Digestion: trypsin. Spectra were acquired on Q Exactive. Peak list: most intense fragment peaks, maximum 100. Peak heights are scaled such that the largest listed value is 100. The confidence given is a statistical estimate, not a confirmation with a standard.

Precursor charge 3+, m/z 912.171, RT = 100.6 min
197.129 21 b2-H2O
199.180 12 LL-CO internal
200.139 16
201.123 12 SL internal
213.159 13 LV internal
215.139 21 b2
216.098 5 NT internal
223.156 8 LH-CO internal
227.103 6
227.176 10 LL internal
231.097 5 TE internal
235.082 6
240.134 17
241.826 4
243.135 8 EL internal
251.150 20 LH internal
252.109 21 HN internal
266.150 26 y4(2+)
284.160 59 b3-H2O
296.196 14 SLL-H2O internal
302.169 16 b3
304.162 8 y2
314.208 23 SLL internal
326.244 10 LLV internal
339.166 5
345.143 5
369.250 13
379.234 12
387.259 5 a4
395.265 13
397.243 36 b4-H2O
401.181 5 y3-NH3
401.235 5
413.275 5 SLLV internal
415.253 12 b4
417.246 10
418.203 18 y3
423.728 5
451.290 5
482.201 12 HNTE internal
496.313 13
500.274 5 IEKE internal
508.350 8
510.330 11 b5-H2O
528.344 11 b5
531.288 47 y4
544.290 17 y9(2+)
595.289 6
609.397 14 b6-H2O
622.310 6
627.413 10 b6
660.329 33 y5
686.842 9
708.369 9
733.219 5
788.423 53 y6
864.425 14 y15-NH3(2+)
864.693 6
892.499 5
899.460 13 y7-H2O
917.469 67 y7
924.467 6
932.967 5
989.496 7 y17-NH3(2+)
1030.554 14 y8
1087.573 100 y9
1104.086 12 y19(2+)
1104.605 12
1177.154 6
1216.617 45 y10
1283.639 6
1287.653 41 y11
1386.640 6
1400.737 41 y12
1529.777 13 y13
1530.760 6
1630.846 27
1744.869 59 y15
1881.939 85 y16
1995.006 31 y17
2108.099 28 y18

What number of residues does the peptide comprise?
Residues: 24.

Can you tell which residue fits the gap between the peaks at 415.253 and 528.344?
A residue mass of 113.084, that of leucine or isoleucine (L/I), matches the observed gap of 113.091.

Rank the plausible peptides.
LTSLLVLLHNTELAEGIEKEINER [0.99]